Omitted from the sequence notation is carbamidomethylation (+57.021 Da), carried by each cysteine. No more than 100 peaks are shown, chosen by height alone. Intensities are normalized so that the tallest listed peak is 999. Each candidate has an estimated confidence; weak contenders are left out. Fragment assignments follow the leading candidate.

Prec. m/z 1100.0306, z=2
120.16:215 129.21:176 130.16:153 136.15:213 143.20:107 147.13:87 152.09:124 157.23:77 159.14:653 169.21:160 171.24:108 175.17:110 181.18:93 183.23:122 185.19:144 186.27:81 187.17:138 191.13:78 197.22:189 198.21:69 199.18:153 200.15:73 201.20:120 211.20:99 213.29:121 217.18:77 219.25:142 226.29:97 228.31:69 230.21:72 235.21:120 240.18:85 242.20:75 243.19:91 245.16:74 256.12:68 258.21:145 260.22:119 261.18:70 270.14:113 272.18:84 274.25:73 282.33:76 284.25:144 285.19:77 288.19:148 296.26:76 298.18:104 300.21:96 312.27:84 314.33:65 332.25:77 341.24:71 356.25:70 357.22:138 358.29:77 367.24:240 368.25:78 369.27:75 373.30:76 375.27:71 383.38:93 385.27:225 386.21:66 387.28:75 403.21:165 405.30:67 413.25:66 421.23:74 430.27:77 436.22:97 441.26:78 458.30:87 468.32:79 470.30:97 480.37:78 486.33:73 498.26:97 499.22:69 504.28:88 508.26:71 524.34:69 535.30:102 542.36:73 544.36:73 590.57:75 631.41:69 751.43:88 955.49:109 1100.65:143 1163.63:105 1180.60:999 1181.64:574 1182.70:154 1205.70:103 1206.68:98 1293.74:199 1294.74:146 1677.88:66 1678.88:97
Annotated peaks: y11+ (1180.60), Imm-W (159.14), y11+ iso1 (1181.64), y12+ (1293.74), b3-H2O+ (403.21), y12+ iso1 (1294.74), b2+ (235.21), y1+ (175.17), y9+ (955.49), y11-NH3+ (1163.63), y5+ (535.30), y4+ (436.22), b4-H2O+ (504.28), y7+ (751.43), y3-NH3+ (332.25), b2-H2O+ (217.18), y1-H2O+ (157.23), b3+ (421.23), y2-NH3+ (245.16), y10++ (542.36), y15+ (1677.88)
Peptide call: FSWTPTWLPQGFSEVSSSR
Assignment confidence: 99%
Modified residues: none
Molecular formula: C102H143N25O30
Precursor error: +1.5 ppm
Intensity explained: 33%
Backbone bonds with an ion: 11 of 18
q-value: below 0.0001
Organism: Escherichia coli
Observed mass: 2198.047 Da

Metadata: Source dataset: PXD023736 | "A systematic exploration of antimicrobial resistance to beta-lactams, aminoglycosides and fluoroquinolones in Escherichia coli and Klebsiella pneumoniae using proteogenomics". The analysed material came from Escherichia coli. Protein cleavage by trypsin. The instrument in this experiment was Orbitrap Fusion Lumos; ions were fragmented by HCD. MS2 resolution: low (0.5 m/z tolerance).